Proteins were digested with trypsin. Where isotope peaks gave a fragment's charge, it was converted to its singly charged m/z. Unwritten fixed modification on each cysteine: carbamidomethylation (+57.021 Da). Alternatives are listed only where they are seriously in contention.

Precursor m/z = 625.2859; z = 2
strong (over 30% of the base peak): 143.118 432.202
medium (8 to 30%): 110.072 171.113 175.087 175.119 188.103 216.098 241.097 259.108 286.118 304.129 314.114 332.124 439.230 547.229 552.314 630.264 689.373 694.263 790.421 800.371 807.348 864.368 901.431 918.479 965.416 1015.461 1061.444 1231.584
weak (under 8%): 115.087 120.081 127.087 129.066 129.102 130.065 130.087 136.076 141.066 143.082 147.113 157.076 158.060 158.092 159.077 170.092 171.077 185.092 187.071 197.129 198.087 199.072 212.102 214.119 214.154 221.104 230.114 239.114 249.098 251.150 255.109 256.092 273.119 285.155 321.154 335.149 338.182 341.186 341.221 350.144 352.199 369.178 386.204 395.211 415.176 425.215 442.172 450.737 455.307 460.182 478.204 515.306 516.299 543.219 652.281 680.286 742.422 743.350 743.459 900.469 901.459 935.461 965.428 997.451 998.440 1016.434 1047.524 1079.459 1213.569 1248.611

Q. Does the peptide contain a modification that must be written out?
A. Yes, modified as follows: oxidation on M7.

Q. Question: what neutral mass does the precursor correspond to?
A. 1248.557 Da, i.e. (m/z − 1.00728) × 2.

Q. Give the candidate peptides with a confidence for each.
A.
- AVNTGIM[+15.9949]DPCR (prob. 99%)

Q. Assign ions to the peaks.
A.
  141.066 internal TG-H2O
  143.118 a2
  158.092 y1-NH3
  159.077 internal TG
  171.113 b2
  175.119 y1
  188.103 internal NT-CO
  198.087 internal NT-H2O
  214.119 internal VN
  216.098 internal NT
  255.109 internal NTG-H2O
  273.119 internal NTG
  285.155 b3
  335.149 y2
  369.178 b4-NH3
  386.204 b4
  415.176 y3-NH3
  425.215 b5-H2O
  432.202 y3
  547.229 y4
  630.264 y5-CH4SO
  694.263 y5
  743.350 y6-CH4SO
  800.371 y7-CH4SO
  807.348 y6
  864.368 y7
  965.416 y8
  1015.461 y9-CH4SO
  1061.444 y9-H2O
  1079.459 y9

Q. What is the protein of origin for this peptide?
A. dihydropyrimidinase (SFRICE_006993, A0A2H1W4V5, Spodoptera frugiperda), residues 388 to 398; it is shared, with other genes numbering 2.

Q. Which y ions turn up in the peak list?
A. y1, y2, y3, y4, y5, y6, y7, y8 and y9.